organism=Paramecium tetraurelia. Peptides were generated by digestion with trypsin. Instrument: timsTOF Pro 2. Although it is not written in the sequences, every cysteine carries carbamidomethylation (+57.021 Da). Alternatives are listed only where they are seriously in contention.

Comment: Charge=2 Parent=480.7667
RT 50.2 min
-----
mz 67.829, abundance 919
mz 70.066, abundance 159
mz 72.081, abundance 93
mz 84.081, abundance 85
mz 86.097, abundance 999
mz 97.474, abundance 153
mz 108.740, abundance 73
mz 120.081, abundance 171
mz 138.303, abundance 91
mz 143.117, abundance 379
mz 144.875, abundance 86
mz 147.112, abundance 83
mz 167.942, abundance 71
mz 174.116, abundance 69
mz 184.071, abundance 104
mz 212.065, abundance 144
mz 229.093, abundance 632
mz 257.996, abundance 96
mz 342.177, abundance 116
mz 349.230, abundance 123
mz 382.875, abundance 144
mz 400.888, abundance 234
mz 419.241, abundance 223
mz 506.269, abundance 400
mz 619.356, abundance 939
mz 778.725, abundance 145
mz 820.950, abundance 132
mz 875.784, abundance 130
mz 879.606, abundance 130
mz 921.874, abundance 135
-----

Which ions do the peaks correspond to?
[(70.07, "immonium P"), (86.10, "immonium L/I"), (120.08, "immonium F"), (212.07, "b2-NH3"), (229.09, "b2"), (342.18, "b3"), (419.24, "y3"), (506.27, "y4"), (619.36, "y5")]

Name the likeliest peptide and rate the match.
NNILSPFR
Estimated confidence: high

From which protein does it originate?
H-type lectin domain-containing protein (GSPATT00024646001, A0E9E8), residues 218 to 225.

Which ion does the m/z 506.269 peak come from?
m/z 506.269 is labelled y4, which refers to the last 4 residues (SPFR), charge 1+.

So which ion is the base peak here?
At m/z 86.097: immonium L/I, corresponding to the immonium ion of leucine or isoleucine.

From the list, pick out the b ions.
b2 and b3.